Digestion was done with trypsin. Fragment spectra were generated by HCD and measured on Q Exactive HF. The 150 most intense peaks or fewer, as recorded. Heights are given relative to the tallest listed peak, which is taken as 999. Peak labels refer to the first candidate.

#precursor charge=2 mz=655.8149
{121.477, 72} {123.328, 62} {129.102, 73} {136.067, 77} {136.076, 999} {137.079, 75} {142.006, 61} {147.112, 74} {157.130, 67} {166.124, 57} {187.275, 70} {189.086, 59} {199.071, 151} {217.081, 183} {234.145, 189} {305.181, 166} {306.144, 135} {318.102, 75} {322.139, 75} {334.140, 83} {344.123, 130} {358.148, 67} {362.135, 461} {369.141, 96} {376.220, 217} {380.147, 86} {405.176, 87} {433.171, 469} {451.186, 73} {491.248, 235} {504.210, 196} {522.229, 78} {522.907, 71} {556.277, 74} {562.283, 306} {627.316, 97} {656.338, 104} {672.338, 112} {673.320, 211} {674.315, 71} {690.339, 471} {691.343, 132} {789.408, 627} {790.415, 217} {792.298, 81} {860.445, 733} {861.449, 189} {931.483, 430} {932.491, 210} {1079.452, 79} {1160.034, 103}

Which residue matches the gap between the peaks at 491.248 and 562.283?
Difference 71.035, in line with alanine (A) (residue mass 71.037).

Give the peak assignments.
{"129.102": "y1-H2O", "136.076": "Y immonium", "137.079": "Y immonium 13C", "147.112": "y1", "189.086": "a2", "199.071": "b2-H2O", "217.081": "b2", "234.145": "y2", "305.181": "y3", "306.144": "int YAA", "322.139": "int SYA", "362.135": "b3-H2O", "376.220": "y4", "380.147": "b3", "433.171": "b4-H2O", "451.186": "b4", "491.248": "y5", "504.210": "b5-H2O", "562.283": "y6", "672.338": "y7-H2O", "673.320": "y7-NH3", "690.339": "y7", "691.343": "y7 13C", "789.408": "y8", "790.415": "y8 13C", "860.445": "y9", "861.449": "y9 13C", "931.483": "y10", "932.491": "y10 13C"}

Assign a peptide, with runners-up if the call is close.
ESYAAVQADAASK 99%

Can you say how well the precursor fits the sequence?
m/z calculated: 655.8148. Resulting error: +0.2 ppm.

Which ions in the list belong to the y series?
y1, y2, y3, y4, y5, y6, y7, y8, y9 and y10.

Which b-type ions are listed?
b2, b3 and b4.